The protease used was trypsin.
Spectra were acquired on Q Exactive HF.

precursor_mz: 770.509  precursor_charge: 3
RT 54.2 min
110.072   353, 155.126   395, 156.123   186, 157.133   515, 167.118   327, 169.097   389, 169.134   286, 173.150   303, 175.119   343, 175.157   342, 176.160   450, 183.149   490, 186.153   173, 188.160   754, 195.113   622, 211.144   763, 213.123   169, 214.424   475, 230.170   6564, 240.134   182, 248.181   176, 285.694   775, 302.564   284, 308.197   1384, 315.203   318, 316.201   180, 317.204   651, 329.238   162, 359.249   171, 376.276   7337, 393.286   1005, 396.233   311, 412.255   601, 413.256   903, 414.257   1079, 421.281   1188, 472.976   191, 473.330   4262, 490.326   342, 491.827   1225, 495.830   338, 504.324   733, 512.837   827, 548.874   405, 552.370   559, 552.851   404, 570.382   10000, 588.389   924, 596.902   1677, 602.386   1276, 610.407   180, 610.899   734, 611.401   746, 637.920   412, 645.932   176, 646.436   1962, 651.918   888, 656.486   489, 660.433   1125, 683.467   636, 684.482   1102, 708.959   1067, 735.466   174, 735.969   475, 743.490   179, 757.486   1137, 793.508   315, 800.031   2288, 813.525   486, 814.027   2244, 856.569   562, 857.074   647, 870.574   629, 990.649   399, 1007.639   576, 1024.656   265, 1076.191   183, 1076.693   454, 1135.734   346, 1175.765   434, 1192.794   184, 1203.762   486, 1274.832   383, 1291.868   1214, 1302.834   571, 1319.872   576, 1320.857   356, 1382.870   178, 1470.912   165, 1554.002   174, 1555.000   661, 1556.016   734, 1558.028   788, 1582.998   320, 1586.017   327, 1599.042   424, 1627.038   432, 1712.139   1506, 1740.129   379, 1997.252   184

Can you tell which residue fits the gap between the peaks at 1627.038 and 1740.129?
For a gap of 113.091, the match is leucine or isoleucine (L/I), with residue mass 113.084.

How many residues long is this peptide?
15 residues long.

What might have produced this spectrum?
(+229.16)-PK(+229.16)PSRPVVPPLIPPK(+229.16) (prob. 99%)

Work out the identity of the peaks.
570.382  y3
376.276  y1
230.170  intact tag
473.330  y2
814.027  b11++
1712.139  a12
308.197  int. PPL
602.386  b7-NH3++
421.281  int. PPLI
757.486  b10++
660.433  b8++
684.482  b2
708.959  b9++
651.918  b8-NH3++
512.837  b5++
285.694  y3++
211.144  int. PL
611.401  b7++ isotope
610.899  b7++
504.324  b5-NH3++
683.467  y4
870.574  b12++
195.113  int. PP
1007.639  b5-NH3
1302.834  b8-NH3
552.370  y3-H2O
183.149  int. PL-CO
656.486  a2
813.525  y13++
1203.762  b7-NH3
1627.038  b11
552.851  b6-NH3++
990.649  y7
1740.129  b12
495.830  y7++
167.118  int. PP-CO
359.249  y1-NH3

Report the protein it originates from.
Troponin T, slow skeletal muscle (Tnnt1, O88346), residues 40 to 54.